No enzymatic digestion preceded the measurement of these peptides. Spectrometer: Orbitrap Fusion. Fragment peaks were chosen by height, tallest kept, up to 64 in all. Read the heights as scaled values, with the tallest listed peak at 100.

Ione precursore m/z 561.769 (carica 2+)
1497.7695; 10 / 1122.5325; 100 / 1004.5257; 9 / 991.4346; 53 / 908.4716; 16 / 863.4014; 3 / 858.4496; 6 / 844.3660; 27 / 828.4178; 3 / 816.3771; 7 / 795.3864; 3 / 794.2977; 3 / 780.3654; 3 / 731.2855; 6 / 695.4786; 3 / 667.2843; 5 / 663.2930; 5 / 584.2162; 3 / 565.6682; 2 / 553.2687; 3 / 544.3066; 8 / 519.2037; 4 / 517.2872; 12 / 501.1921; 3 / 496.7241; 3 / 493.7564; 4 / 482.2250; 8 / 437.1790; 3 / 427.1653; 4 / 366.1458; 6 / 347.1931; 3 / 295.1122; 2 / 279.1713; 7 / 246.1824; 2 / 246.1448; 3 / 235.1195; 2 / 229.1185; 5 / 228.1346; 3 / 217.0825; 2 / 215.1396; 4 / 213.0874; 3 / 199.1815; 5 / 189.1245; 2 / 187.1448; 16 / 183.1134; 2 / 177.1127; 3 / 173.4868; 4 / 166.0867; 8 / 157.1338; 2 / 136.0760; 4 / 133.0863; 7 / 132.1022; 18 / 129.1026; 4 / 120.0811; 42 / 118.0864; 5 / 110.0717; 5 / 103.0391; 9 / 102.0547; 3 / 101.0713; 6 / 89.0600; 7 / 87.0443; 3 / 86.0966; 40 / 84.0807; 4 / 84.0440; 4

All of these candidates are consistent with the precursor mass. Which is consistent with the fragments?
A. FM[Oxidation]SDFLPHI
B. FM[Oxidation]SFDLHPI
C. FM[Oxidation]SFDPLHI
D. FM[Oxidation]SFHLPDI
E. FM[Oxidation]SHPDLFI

E = FM[Oxidation]SHPDLFI. Match counts for b and y ions: 4 for A, 4 for B, 4 for C, 4 for D and 8 for E.

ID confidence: confident
What each peak is: prec (1122.53); b8 (991.43); imm F (120.08); imm L/I (86.10); b7 (844.37); y1 (132.10); a7 (816.38); y2 (279.17); b6 (731.29); b6++ (366.15); imm H (110.07); b6-CH4SO (667.28); b4 (519.20); b7-CH4SO (780.37); int. SHPD (437.18); b4-H2O (501.19); b2 (295.11)